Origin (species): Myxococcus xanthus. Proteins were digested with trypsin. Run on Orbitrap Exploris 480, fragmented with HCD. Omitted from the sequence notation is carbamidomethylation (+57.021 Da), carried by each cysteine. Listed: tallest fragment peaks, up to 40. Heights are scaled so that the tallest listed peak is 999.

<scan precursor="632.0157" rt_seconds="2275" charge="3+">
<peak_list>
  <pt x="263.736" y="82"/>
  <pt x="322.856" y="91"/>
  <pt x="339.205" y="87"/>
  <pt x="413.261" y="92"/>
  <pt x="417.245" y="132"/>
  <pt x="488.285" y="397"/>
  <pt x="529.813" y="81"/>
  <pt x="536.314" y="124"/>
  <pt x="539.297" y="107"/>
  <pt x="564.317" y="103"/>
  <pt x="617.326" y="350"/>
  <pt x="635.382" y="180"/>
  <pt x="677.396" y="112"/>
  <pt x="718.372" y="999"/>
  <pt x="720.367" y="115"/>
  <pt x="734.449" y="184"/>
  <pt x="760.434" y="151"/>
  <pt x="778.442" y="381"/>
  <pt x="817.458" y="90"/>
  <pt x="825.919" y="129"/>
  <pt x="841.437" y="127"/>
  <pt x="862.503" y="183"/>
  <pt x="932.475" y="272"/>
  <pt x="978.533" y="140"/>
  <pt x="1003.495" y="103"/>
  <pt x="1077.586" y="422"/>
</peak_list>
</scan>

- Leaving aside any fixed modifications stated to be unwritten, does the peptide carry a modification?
  Nope.

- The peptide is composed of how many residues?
  The peptide is 17 residues long.

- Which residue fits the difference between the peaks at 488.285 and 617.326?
  The two peaks differ by 129.041; this matches glutamate (E), residue mass 129.043.

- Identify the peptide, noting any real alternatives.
  LLAHELTLADVTEALER, 99%

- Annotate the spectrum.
  339.205 = b6++; 417.245 = y3; 488.285 = y4; 539.297 = b10++; 564.317 = b5; 617.326 = y5; 677.396 = b6; 718.372 = y6; 760.434 = b7-H2O; 778.442 = b7; 825.919 = y15-NH3++; 932.475 = y8; 1003.495 = y9; 1077.586 = b10

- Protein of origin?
  Efflux RND transporter permease subunit (HNV28_18125, A0A7Y4MS85), residues 192 to 208.